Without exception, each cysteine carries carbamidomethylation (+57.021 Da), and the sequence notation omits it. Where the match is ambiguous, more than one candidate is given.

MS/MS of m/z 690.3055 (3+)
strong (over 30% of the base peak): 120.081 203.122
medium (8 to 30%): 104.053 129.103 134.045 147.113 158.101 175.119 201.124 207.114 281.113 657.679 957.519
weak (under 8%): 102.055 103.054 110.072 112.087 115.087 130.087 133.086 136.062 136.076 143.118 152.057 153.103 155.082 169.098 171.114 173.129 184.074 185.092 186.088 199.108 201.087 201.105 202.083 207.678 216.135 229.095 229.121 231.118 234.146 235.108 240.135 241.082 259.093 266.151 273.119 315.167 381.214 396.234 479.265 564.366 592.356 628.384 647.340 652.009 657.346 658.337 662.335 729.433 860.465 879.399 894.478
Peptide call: MVEEAEKFKS[Phospho]NDEAFSK
Confidence in the match: 0.90
Mods: phosphorylation on S10
Molecular formula: C86H134N21O34PS
Explained intensity: 46%
Protein: non-chaperonin molecular chaperone ATPase (hsp70-2, Q7RW06)
Species: Neurospora crassa
Fragment assignments: imm(E) = 102.055, imm(M) = 104.053, imm(F) = 120.081, y1-H2O = 129.103, y1-NH3 = 130.087, y1 = 147.113, a2 = 203.122, y2-H2O = 216.135, b2 = 231.118, y2 = 234.146, y3 = 381.214, y8-H3PO4 = 879.399

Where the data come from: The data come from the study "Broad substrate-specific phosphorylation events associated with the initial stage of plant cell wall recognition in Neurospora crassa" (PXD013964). The sample originates from Neurospora crassa. Proteins were subjected to digestion with trypsin. The peptides were measured on Q Exactive.